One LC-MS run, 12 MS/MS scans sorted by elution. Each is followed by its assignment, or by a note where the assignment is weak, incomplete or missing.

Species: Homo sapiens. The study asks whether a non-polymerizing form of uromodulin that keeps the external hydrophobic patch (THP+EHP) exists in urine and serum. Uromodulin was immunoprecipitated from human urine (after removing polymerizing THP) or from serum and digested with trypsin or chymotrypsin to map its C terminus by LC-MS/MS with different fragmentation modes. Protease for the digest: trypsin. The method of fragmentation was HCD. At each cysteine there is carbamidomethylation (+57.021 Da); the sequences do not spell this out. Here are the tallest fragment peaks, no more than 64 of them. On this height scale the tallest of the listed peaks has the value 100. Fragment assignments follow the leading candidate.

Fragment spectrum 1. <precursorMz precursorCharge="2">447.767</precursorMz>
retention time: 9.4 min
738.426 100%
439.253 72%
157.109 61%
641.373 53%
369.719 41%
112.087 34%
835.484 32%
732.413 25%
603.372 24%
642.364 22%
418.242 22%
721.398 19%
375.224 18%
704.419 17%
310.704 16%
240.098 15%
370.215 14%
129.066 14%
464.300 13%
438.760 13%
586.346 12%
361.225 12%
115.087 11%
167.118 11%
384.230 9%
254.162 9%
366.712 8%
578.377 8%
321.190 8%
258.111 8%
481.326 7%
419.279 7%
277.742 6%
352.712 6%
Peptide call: unidentified
Precursor neutral mass: 893.519 Da

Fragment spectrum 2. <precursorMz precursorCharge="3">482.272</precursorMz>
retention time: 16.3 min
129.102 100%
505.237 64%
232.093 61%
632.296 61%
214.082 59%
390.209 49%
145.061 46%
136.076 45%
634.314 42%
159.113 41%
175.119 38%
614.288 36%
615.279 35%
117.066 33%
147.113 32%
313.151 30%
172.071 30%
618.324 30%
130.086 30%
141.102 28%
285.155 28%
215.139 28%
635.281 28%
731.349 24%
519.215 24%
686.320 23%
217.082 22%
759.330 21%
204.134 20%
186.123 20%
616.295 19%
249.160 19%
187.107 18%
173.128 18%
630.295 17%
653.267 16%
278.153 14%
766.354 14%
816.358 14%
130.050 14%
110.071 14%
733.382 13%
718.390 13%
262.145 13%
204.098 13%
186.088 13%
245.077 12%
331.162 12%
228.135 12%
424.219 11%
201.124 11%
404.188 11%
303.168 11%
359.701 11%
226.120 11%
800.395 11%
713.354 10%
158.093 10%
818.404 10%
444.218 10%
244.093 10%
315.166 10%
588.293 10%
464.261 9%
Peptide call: no reliable match
Precursor neutral mass: 1443.794 Da

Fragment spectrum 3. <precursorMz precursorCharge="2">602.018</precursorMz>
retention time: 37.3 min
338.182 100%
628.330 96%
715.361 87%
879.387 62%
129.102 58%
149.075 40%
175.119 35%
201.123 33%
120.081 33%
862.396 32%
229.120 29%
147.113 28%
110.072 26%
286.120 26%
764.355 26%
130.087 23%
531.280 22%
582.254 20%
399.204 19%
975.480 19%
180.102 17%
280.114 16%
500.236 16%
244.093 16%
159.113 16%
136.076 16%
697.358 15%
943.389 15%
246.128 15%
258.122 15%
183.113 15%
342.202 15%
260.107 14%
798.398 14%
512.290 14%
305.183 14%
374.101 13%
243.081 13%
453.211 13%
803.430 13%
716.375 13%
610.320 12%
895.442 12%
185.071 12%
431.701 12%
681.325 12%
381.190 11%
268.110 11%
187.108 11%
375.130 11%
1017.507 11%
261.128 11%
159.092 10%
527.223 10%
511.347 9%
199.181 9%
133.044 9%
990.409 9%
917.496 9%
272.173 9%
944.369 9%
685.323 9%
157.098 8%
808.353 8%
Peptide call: unknown
Precursor neutral mass: 1202.021 Da

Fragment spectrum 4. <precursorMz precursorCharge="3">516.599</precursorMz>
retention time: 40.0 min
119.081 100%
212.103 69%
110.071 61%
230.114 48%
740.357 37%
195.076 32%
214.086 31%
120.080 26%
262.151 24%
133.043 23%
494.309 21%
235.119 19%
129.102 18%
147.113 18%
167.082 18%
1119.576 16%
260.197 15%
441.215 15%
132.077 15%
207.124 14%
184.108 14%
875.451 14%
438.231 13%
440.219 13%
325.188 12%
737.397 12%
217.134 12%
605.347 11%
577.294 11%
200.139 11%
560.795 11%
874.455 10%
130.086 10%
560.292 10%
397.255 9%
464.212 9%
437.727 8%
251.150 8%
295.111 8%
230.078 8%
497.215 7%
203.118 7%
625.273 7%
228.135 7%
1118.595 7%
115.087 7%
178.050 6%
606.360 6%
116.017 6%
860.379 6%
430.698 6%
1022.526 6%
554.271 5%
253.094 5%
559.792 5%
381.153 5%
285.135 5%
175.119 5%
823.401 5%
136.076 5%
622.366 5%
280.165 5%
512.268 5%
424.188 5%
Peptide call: unidentified
Precursor neutral mass: 1546.775 Da
Part of the spectrum fits: TQPNLDNCPFHDQPHLK (4+), giving 147.113: y1 | 230.114: b2 | 260.197: y2 | 397.255: y3 | 494.309: y4 | 622.366: y5 | 737.397: y6 | 874.455: y7

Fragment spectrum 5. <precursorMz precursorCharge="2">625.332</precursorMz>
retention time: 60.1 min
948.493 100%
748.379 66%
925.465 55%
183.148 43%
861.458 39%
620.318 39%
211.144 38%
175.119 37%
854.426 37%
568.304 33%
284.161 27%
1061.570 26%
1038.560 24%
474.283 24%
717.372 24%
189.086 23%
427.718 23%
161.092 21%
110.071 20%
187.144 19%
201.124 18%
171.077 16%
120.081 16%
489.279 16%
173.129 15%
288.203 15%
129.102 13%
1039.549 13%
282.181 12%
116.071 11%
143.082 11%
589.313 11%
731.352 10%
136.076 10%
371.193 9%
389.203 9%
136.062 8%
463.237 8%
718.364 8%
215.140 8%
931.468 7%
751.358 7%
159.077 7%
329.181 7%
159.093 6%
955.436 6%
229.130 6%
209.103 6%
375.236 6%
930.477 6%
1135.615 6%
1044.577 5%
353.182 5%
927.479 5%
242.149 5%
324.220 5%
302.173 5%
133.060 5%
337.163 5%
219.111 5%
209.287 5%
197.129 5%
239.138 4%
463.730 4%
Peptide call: unassigned
Precursor neutral mass: 1248.649 Da

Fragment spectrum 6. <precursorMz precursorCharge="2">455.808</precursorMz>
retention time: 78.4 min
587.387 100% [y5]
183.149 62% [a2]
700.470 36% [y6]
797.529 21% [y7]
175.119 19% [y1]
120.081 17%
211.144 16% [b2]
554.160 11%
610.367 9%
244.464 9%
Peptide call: IPISLVLR
Match probability: 85%
Alternatives: other [15%]
Backbone bonds with an ion: 4 of 7; Source protein: Serine/threonine-protein kinase OSR1 (OXSR1, O95747); Precursor neutral mass: 909.601 Da

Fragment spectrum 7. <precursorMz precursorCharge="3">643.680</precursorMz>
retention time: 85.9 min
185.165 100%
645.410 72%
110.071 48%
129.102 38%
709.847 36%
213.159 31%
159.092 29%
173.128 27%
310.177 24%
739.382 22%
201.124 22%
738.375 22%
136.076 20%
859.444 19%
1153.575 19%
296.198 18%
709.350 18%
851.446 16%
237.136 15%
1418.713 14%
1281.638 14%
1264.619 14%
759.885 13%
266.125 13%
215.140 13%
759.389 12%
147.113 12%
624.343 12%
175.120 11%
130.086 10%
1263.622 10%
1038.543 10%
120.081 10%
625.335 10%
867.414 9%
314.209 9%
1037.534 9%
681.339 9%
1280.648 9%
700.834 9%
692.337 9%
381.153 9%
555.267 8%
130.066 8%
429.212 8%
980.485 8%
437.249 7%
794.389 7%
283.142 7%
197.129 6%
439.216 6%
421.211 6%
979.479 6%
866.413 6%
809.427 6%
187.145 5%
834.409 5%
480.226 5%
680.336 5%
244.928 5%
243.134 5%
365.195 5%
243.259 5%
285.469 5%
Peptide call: unknown
Precursor neutral mass: 1928.018 Da

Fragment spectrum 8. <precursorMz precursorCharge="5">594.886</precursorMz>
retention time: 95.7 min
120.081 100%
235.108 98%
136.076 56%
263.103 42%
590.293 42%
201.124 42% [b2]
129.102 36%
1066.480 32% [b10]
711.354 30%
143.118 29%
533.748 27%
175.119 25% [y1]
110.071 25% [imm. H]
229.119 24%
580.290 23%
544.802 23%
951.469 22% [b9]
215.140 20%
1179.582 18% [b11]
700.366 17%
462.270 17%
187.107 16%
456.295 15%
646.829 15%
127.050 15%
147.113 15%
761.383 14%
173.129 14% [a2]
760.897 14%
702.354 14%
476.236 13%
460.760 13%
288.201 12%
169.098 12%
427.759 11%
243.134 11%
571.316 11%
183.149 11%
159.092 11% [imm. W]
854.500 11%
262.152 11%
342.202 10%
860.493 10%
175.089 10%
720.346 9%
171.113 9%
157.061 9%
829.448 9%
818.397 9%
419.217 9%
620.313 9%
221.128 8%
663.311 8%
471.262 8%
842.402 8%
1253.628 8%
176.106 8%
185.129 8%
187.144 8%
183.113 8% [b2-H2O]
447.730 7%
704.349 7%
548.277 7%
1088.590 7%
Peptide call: LSPLCPEPGDLPHPCTMNTHRAGWAR
Match probability: 60%
Alternatives: other [40%]
Precursor neutral mass: 2969.394 Da

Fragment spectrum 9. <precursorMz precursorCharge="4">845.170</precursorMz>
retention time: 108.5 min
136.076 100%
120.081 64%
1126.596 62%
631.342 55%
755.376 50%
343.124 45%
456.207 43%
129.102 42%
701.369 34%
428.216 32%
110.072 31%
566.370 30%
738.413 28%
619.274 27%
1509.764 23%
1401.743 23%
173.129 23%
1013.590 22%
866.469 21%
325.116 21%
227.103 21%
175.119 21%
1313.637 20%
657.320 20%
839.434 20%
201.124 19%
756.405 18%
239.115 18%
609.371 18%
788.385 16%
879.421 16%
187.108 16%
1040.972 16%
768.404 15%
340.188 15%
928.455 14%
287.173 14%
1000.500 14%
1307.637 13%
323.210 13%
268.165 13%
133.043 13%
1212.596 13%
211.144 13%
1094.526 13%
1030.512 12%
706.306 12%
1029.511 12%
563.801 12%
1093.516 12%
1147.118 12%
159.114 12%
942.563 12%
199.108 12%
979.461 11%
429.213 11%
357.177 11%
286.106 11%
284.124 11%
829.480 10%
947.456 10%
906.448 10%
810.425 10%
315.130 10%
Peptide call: not identified
Precursor neutral mass: 3376.651 Da

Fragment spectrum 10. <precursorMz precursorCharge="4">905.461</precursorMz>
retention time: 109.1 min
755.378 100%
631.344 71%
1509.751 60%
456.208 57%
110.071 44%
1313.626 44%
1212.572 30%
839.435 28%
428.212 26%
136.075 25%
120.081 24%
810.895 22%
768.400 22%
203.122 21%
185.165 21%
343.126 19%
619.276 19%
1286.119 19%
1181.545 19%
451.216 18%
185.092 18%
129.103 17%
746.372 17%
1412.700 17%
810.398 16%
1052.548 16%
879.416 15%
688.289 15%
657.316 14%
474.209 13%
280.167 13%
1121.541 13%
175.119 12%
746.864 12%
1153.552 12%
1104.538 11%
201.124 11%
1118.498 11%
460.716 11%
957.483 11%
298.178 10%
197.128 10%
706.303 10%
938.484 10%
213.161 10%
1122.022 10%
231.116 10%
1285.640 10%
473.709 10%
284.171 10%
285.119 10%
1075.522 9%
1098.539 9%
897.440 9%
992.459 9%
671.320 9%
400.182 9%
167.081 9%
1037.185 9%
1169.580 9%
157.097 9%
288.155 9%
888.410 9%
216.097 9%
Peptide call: no reliable match
Precursor neutral mass: 3617.815 Da

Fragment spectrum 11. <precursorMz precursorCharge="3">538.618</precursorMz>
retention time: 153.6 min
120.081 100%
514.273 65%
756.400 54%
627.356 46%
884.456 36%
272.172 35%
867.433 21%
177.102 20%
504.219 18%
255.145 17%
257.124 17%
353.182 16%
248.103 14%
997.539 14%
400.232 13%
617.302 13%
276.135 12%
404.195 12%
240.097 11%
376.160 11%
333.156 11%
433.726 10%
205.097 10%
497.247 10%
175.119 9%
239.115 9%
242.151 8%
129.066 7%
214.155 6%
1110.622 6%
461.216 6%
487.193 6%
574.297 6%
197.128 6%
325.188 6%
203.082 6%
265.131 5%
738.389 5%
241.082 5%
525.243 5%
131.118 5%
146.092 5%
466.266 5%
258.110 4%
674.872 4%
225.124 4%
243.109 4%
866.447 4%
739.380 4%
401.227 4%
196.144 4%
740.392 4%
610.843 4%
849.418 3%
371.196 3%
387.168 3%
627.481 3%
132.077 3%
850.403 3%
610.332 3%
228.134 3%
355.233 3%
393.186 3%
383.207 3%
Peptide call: not identified
Precursor neutral mass: 1612.832 Da

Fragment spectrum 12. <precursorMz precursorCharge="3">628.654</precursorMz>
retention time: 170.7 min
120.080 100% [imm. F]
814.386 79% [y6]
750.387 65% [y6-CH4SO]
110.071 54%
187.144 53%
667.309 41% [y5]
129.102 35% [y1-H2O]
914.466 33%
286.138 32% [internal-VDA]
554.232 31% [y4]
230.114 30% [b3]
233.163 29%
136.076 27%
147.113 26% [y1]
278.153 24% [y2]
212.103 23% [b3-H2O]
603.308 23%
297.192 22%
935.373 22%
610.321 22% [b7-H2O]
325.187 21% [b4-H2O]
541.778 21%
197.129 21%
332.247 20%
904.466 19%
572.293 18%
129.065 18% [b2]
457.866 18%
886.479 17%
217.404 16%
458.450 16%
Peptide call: GATIVDALDTLFIM[Oxidation]EMK
Match probability: 90%
Backbone bonds with an ion: 7 of 16; Source protein: Mannosyl-oligosaccharide 1,2-alpha-mannosidase IA (MAN1A1, P33908); Precursor neutral mass: 1882.940 Da